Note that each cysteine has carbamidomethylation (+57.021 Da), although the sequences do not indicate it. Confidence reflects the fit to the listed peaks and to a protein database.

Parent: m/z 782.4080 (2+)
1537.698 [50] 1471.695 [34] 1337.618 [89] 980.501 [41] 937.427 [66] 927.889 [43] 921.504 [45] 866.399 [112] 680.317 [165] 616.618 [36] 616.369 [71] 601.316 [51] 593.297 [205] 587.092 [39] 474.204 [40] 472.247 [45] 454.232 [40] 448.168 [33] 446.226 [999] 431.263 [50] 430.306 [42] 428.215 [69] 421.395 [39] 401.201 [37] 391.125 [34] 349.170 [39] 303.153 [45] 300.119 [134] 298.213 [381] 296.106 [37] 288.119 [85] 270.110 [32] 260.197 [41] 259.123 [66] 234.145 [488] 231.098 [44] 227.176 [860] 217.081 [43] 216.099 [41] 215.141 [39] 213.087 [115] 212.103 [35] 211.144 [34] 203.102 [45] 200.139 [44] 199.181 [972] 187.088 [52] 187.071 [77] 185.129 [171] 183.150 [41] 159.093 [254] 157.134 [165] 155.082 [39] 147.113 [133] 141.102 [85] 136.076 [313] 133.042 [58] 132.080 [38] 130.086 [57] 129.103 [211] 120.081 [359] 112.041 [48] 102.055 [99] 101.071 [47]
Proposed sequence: IIALTDAWSFPDSK (confidence 99%)
PTMs: none | Precursor mass error: +2.2 ppm | Share of listed intensity explained: 76% | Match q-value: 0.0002 | Protein: Putative RND superfamilyresistance-nodulation-cell division antibiotic:proton (H+) (TPE_2751, S6A2A8) | Residues whose order the peaks leave open: L4-D6
Labelled peaks: y1 147.113; y2 234.145; y3 349.170; y4 446.226; y5 593.297; y6 680.317; y7 866.399; y8 937.427; y12 1337.618; b2 227.176; b3 298.213; y1-H2O 129.103; y1-NH3 130.086; y4-H2O 428.215; a2 199.181; int IA-CO 157.134; int IA 185.129; int DA 187.071; int PD 213.087; int TD 217.081; int TDA-H2O 270.110; int TDA 288.119; int PDS 300.119; int ALTD 401.201; immonium F 120.081; immonium W 159.093

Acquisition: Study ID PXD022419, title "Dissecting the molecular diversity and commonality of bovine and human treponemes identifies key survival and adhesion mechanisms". Conditions of this sample: organism: Treponema pedis; material: cell pellet. Digestion was done with trypsin. Acquisition instrument: Q Exactive.